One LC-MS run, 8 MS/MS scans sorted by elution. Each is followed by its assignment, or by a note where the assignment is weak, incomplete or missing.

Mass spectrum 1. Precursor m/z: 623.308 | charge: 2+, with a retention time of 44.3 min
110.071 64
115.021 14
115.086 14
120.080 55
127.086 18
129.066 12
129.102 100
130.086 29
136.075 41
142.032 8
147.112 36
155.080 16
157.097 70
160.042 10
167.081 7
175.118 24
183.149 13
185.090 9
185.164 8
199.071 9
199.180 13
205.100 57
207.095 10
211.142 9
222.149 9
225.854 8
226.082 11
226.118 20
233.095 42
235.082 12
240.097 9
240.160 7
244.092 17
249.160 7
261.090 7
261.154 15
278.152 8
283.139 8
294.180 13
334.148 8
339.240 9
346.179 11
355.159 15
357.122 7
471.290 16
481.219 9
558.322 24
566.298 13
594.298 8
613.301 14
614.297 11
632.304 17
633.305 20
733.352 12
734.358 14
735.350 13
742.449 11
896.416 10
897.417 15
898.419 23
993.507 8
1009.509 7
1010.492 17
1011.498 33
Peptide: ENMEAISPLKN
Conf.: 0.80
Alternatives: n/a
Neutral mass: 1244.601 Da
Identified fragments:
110.071 64 n/a
115.021 14 n/a
115.086 14 n/a
120.080 55 n/a
127.086 18 n/a
129.066 12 n/a
129.102 100 n/a
130.086 29 n/a
136.075 41 n/a
142.032 8 n/a
147.112 36 n/a
155.080 16 n/a
157.097 70 n/a
160.042 10 n/a
167.081 7 n/a
175.118 24 n/a
183.149 13 n/a
185.090 9 n/a
185.164 8 n/a
199.071 9 n/a
199.180 13 n/a
205.100 57 n/a
207.095 10 n/a
211.142 9 n/a
222.149 9 n/a
225.854 8 n/a
226.082 11 b2-H2O
226.118 20 n/a
233.095 42 n/a
235.082 12 n/a
240.097 9 n/a
240.160 7 n/a
244.092 17 b2
249.160 7 n/a
261.090 7 n/a
261.154 15 y2
278.152 8 n/a
283.139 8 n/a
294.180 13 n/a
334.148 8 n/a
339.240 9 n/a
346.179 11 n/a
355.159 15 n/a
357.122 7 b3-H2O
471.290 16 y4
481.219 9 n/a
558.322 24 y5
566.298 13 n/a
594.298 8 n/a
613.301 14 n/a
614.297 11 p-H2O²⁺
632.304 17 n/a
633.305 20 n/a
733.352 12 n/a
734.358 14 n/a
735.350 13 n/a
742.449 11 y7
896.416 10 n/a
897.417 15 n/a
898.419 23 n/a
993.507 8 n/a
1009.509 7 n/a
1010.492 17 n/a
1011.498 33 n/a

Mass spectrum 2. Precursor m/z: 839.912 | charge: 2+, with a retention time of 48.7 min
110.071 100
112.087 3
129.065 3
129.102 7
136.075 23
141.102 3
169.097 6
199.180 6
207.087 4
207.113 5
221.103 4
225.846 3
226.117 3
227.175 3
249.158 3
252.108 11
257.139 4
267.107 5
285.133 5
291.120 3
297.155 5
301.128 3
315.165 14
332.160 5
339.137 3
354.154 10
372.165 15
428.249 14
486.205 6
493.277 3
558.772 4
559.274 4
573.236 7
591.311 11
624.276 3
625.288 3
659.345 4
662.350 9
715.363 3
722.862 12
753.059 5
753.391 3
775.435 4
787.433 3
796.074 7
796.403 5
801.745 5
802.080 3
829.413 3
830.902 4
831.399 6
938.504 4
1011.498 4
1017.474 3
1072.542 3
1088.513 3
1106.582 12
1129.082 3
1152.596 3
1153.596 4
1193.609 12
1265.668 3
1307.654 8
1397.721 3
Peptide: AYHNSPAYLAYIN[Ammonia-loss]AK
Conf.: 0.75
Alternatives: n/a
Neutral mass: 1677.809 Da
Identified fragments:
110.071 100 H immonium
112.087 3 n/a
129.065 3 n/a
129.102 7 y1-H2O
136.075 23 Y immonium
141.102 3 int PA-CO
169.097 6 int PA
199.180 6 n/a
207.087 4 n/a
207.113 5 a2
221.103 4 n/a
225.846 3 n/a
226.117 3 n/a
227.175 3 n/a
249.158 3 n/a
252.108 11 int HN
257.139 4 n/a
267.107 5 n/a
285.133 5 n/a
291.120 3 n/a
297.155 5 y3-H2O
301.128 3 int YH
315.165 14 y3
332.160 5 int PAY
339.137 3 int HNS
354.154 10 b3-H2O
372.165 15 b3
428.249 14 y4
486.205 6 b4
493.277 3 n/a
558.772 4 n/a
559.274 4 n/a
573.236 7 b5
591.311 11 y5
624.276 3 n/a
625.288 3 n/a
659.345 4 n/a
662.350 9 y6
715.363 3 n/a
722.862 12 y13²⁺
753.059 5 n/a
753.391 3 n/a
775.435 4 y7
787.433 3 n/a
796.074 7 n/a
796.403 5 n/a
801.745 5 n/a
802.080 3 n/a
829.413 3 n/a
830.902 4 p-H2O²⁺
831.399 6 p-NH3²⁺
938.504 4 y8
1011.498 4 n/a
1017.474 3 b9
1072.542 3 n/a
1088.513 3 b10
1106.582 12 y10
1129.082 3 n/a
1152.596 3 n/a
1153.596 4 n/a
1193.609 12 y11
1265.668 3 n/a
1307.654 8 y12
1397.721 3 n/a

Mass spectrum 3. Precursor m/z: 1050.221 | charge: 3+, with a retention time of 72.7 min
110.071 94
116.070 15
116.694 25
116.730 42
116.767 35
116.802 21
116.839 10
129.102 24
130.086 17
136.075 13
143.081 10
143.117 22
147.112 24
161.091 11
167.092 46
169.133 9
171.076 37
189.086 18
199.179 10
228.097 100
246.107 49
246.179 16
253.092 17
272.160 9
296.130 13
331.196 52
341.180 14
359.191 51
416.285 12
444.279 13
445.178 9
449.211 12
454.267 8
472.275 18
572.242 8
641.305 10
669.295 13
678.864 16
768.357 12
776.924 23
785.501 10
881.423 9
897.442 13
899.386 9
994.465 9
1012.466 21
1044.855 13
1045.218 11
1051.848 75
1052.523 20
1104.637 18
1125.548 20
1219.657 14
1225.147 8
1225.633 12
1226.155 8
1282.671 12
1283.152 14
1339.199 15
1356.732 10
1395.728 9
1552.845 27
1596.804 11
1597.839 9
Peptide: STGLILDSGATH[Carbamidomethyl]TTAIPVHDGYVLQQGIVK
Conf.: 0.60
Alternatives: n/a
Neutral mass: 3147.641 Da
Identified fragments:
110.071 94 H immonium
116.070 15 n/a
116.694 25 n/a
116.730 42 n/a
116.767 35 n/a
116.802 21 n/a
116.839 10 n/a
129.102 24 y1-H2O
130.086 17 y1-NH3
136.075 13 Y immonium
143.081 10 n/a
143.117 22 n/a
147.112 24 y1
161.091 11 a2
167.092 46 n/a
169.133 9 n/a
171.076 37 b2-H2O
189.086 18 b2
199.179 10 n/a
228.097 100 b3-H2O
246.107 49 b3
246.179 16 y2
253.092 17 int HD
272.160 9 int TGL
296.130 13 n/a
331.196 52 a4
341.180 14 b4-H2O
359.191 51 b4
416.285 12 y4
444.279 13 a5
445.178 9 n/a
449.211 12 int PVHD
454.267 8 b5-H2O
472.275 18 b5
572.242 8 n/a
641.305 10 n/a
669.295 13 int PVHDGY
678.864 16 y12²⁺
768.357 12 n/a
776.924 23 y14²⁺
785.501 10 n/a
881.423 9 n/a
897.442 13 n/a
899.386 9 n/a
994.465 9 n/a
1012.466 21 n/a
1044.855 13 n/a
1045.218 11 n/a
1051.848 75 n/a
1052.523 20 n/a
1104.637 18 y10
1125.548 20 n/a
1219.657 14 y11
1225.147 8 y23²⁺
1225.633 12 n/a
1226.155 8 n/a
1282.671 12 n/a
1283.152 14 n/a
1339.199 15 y25²⁺
1356.732 10 y12
1395.728 9 n/a
1552.845 27 y14
1596.804 11 b16
1597.839 9 n/a

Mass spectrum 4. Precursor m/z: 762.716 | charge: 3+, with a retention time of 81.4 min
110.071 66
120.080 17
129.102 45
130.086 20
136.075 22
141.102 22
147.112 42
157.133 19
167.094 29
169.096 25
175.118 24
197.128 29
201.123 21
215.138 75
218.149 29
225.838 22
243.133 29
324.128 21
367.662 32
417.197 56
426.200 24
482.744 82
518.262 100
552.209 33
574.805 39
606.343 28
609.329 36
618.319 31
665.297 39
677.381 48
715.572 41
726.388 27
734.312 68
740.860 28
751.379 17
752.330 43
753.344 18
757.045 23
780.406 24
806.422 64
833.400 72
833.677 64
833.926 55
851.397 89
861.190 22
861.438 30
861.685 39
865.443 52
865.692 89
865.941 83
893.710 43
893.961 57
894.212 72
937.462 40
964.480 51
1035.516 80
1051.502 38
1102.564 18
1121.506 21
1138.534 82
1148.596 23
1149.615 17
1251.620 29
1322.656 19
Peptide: H[Carbamidomethyl]ENNLSVLAISNMEASSTLAK
Conf.: 0.50
Alternatives: HE[Carbamidomethyl]NNLSVLAISNMEASSTLAK (0.15); [Carbamidomethyl]-HENNLSVLAISNMEASSTLAK (0.10)
The doubt is over which residue is modified.
Neutral mass: 2285.126 Da
Identified fragments, assuming the first:
110.071 66 H immonium
120.080 17 n/a
129.102 45 y1-H2O
130.086 20 y1-NH3
136.075 22 n/a
141.102 22 n/a
147.112 42 y1
157.133 19 n/a
167.094 29 a1
169.096 25 n/a
175.118 24 n/a
197.128 29 int TL-H2O
201.123 21 y2-NH3
215.138 75 int TL
218.149 29 y2
225.838 22 n/a
243.133 29 n/a
324.128 21 b2
367.662 32 b6-H2O²⁺
417.197 56 b7-H2O²⁺
426.200 24 b7²⁺
482.744 82 b8²⁺
518.262 100 b9²⁺
552.209 33 b4
574.805 39 b10²⁺
606.343 28 y6
609.329 36 n/a
618.319 31 b11²⁺
665.297 39 b5
677.381 48 y7
715.572 41 n/a
726.388 27 n/a
734.312 68 b6-H2O
740.860 28 b13²⁺
751.379 17 n/a
752.330 43 b6
753.344 18 n/a
757.045 23 p-NH3³⁺
780.406 24 n/a
806.422 64 y8
833.400 72 n/a
833.677 64 n/a
833.926 55 n/a
851.397 89 b7
861.190 22 n/a
861.438 30 n/a
861.685 39 n/a
865.443 52 n/a
865.692 89 n/a
865.941 83 n/a
893.710 43 n/a
893.961 57 n/a
894.212 72 n/a
937.462 40 y9
964.480 51 b8
1035.516 80 b9
1051.502 38 y10
1102.564 18 n/a
1121.506 21 y11-NH3
1138.534 82 y11
1148.596 23 b10
1149.615 17 n/a
1251.620 29 y12
1322.656 19 y13

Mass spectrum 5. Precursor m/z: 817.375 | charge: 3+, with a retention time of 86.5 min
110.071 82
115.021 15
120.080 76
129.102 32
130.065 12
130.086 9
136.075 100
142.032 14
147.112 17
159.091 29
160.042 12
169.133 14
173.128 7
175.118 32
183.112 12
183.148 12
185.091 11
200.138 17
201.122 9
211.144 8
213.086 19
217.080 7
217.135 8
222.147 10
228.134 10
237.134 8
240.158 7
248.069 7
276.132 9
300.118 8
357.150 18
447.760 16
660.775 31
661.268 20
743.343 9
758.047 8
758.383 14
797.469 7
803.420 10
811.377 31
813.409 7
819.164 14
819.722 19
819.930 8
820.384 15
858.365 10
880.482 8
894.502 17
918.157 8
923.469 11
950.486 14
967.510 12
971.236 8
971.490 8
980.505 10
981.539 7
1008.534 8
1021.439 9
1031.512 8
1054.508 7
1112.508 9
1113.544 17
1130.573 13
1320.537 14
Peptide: QVLVHWGFYPDSYDTWVHSN
Conf.: 0.90
Alternatives: n/a
Bonds covered: 7 of 19; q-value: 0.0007; Neutral mass: 2449.103 Da
Identified fragments:
110.071 82 H immonium
115.021 15 n/a
120.080 76 F immonium
129.102 32 n/a
130.065 12 n/a
130.086 9 n/a
136.075 100 Y immonium
142.032 14 n/a
147.112 17 n/a
159.091 29 W immonium
160.042 12 n/a
169.133 14 n/a
173.128 7 n/a
175.118 32 n/a
183.112 12 n/a
183.148 12 n/a
185.091 11 int PD-CO
200.138 17 a2
201.122 9 n/a
211.144 8 n/a
213.086 19 int PD
217.080 7 int DT
217.135 8 n/a
222.147 10 n/a
228.134 10 b2
237.134 8 int VH
240.158 7 n/a
248.069 7 n/a
276.132 9 n/a
300.118 8 int PDS
357.150 18 y3
447.760 16 n/a
660.775 31 y11²⁺
661.268 20 n/a
743.343 9 y6
758.047 8 n/a
758.383 14 n/a
797.469 7 n/a
803.420 10 b7-NH3
811.377 31 p-H2O³⁺
813.409 7 n/a
819.164 14 n/a
819.722 19 n/a
819.930 8 n/a
820.384 15 n/a
858.365 10 y7
880.482 8 n/a
894.502 17 n/a
918.157 8 n/a
923.469 11 n/a
950.486 14 b8-NH3
967.510 12 b8
971.236 8 n/a
971.490 8 n/a
980.505 10 n/a
981.539 7 n/a
1008.534 8 n/a
1021.439 9 y8
1031.512 8 n/a
1054.508 7 n/a
1112.508 9 n/a
1113.544 17 b9-NH3
1130.573 13 b9
1320.537 14 y11

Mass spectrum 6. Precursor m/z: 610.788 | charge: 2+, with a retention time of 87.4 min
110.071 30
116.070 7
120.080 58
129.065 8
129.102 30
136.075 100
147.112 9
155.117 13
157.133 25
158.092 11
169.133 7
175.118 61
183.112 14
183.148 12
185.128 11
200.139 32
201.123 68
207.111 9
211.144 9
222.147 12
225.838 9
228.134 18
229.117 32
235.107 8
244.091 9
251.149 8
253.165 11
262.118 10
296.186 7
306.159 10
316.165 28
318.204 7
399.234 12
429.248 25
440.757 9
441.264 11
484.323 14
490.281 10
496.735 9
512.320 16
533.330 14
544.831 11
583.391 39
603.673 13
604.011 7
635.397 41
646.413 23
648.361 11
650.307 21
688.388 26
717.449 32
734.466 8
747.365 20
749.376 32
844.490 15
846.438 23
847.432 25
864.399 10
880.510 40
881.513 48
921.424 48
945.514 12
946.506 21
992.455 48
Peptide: N[Deamidated]LAGDVC[Carbamidomethyl]AIMR
Conf.: 0.95
Alternatives: n/a
Bonds covered: 8 of 10; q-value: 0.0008; Neutral mass: 1219.561 Da
Identified fragments:
110.071 30 n/a
116.070 7 n/a
120.080 58 n/a
129.065 8 n/a
129.102 30 n/a
136.075 100 n/a
147.112 9 n/a
155.117 13 n/a
157.133 25 n/a
158.092 11 y1-NH3
169.133 7 n/a
175.118 61 y1
183.112 14 n/a
183.148 12 n/a
185.128 11 n/a
200.139 32 n/a
201.123 68 a2
207.111 9 n/a
211.144 9 n/a
222.147 12 n/a
225.838 9 n/a
228.134 18 n/a
229.117 32 b2
235.107 8 n/a
244.091 9 int AGD
251.149 8 n/a
253.165 11 n/a
262.118 10 n/a
296.186 7 n/a
306.159 10 y2
316.165 28 int AIM
318.204 7 n/a
399.234 12 n/a
429.248 25 n/a
440.757 9 n/a
441.264 11 n/a
484.323 14 n/a
490.281 10 y4
496.735 9 y9²⁺
512.320 16 n/a
533.330 14 n/a
544.831 11 n/a
583.391 39 n/a
603.673 13 n/a
604.011 7 n/a
635.397 41 n/a
646.413 23 n/a
648.361 11 n/a
650.307 21 y5
688.388 26 n/a
717.449 32 n/a
734.466 8 n/a
747.365 20 n/a
749.376 32 y6
844.490 15 n/a
846.438 23 n/a
847.432 25 n/a
864.399 10 y7
880.510 40 n/a
881.513 48 n/a
921.424 48 y8
945.514 12 n/a
946.506 21 n/a
992.455 48 y9

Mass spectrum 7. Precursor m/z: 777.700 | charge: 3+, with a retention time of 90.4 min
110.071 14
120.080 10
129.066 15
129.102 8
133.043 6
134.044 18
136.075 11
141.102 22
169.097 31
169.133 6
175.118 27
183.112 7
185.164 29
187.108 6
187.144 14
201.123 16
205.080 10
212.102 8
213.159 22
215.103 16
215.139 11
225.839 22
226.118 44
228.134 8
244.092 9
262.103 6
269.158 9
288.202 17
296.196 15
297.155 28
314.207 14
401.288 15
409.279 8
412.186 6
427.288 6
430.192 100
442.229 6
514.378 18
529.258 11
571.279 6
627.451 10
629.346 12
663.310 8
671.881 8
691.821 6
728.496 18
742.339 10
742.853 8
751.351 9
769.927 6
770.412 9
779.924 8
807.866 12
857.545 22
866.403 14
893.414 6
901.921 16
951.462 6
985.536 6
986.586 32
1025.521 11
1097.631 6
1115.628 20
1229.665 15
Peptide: IVTISDPNNAGC[Carbamidomethyl]SATMVAVPAGAD
Conf.: 0.90
Alternatives: n/a
Bonds covered: 10 of 23; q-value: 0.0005; Neutral mass: 2330.078 Da
Identified fragments:
110.071 14 n/a
120.080 10 n/a
129.066 15 n/a
129.102 8 n/a
133.043 6 C(cam) immonium
134.044 18 y1
136.075 11 n/a
141.102 22 n/a
169.097 31 n/a
169.133 6 n/a
175.118 27 n/a
183.112 7 n/a
185.164 29 a2
187.108 6 n/a
187.144 14 n/a
201.123 16 n/a
205.080 10 y2
212.102 8 n/a
213.159 22 b2
215.103 16 n/a
215.139 11 n/a
225.839 22 n/a
226.118 44 int PAG
228.134 8 n/a
244.092 9 y3-H2O
262.103 6 y3
269.158 9 n/a
288.202 17 n/a
296.196 15 b3-H2O
297.155 28 int PAGA
314.207 14 b3
401.288 15 n/a
409.279 8 b4-H2O
412.186 6 y5-H2O
427.288 6 b4
430.192 100 y5
442.229 6 n/a
514.378 18 n/a
529.258 11 y6
571.279 6 n/a
627.451 10 n/a
629.346 12 b6
663.310 8 n/a
671.881 8 n/a
691.821 6 n/a
728.496 18 n/a
742.339 10 n/a
742.853 8 n/a
751.351 9 n/a
769.927 6 n/a
770.412 9 n/a
779.924 8 n/a
807.866 12 n/a
857.545 22 n/a
866.403 14 n/a
893.414 6 n/a
901.921 16 n/a
951.462 6 n/a
985.536 6 n/a
986.586 32 n/a
1025.521 11 b10
1097.631 6 n/a
1115.628 20 n/a
1229.665 15 n/a

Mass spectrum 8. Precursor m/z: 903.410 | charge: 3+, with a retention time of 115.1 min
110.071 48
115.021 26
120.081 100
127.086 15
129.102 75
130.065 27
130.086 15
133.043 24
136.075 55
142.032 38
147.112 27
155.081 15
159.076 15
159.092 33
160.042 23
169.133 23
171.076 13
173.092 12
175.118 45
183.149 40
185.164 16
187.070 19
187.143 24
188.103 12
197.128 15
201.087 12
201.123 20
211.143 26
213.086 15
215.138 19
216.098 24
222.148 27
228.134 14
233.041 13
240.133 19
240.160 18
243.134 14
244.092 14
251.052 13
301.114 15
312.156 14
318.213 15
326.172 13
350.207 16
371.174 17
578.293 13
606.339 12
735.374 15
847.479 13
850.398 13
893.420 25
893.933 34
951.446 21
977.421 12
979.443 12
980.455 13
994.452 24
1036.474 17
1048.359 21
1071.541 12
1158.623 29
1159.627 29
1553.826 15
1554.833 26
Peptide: NTGDADQWC[Carbamidomethyl]PLLETLTDAEMEK[Carbamyl]K
Conf.: 0.20
Alternatives: NTGDADQWC[Carbamidomethyl]PLLETLTDAEMEKK[Carbamyl] (0.15)
The doubt is over which residue is modified.
Neutral mass: 2707.208 Da
Identified fragments, assuming the first:
110.071 48 n/a
115.021 26 n/a
120.081 100 n/a
127.086 15 n/a
129.102 75 y1-H2O
130.065 27 n/a
130.086 15 y1-NH3
133.043 24 C(cam) immonium
136.075 55 n/a
142.032 38 n/a
147.112 27 y1
155.081 15 n/a
159.076 15 n/a
159.092 33 W immonium
160.042 23 n/a
169.133 23 n/a
171.076 13 n/a
173.092 12 n/a
175.118 45 n/a
183.149 40 n/a
185.164 16 n/a
187.070 19 n/a
187.143 24 n/a
188.103 12 a2
197.128 15 n/a
201.087 12 n/a
201.123 20 n/a
211.143 26 n/a
213.086 15 n/a
215.138 19 n/a
216.098 24 b2
222.148 27 n/a
228.134 14 n/a
233.041 13 n/a
240.133 19 n/a
240.160 18 n/a
243.134 14 n/a
244.092 14 n/a
251.052 13 n/a
301.114 15 n/a
312.156 14 n/a
318.213 15 y2
326.172 13 n/a
350.207 16 n/a
371.174 17 n/a
578.293 13 y4
606.339 12 n/a
735.374 15 n/a
847.479 13 n/a
850.398 13 n/a
893.420 25 y7
893.933 34 n/a
951.446 21 n/a
977.421 12 y8-NH3
979.443 12 n/a
980.455 13 n/a
994.452 24 y8
1036.474 17 n/a
1048.359 21 b9
1071.541 12 n/a
1158.623 29 n/a
1159.627 29 n/a
1553.826 15 n/a
1554.833 26 n/a

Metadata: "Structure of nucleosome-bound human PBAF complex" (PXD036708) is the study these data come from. Organism of origin: Homo sapiens. The sample: strain: Expi293F; material: purified recombinant PBAF complex bound to acetylated nucleosome; treatment: DSS cross-linking with ADP-BeF3. Digestion enzyme: trypsin. Fragmentation was carried out by HCD, with Q Exactive as the instrument.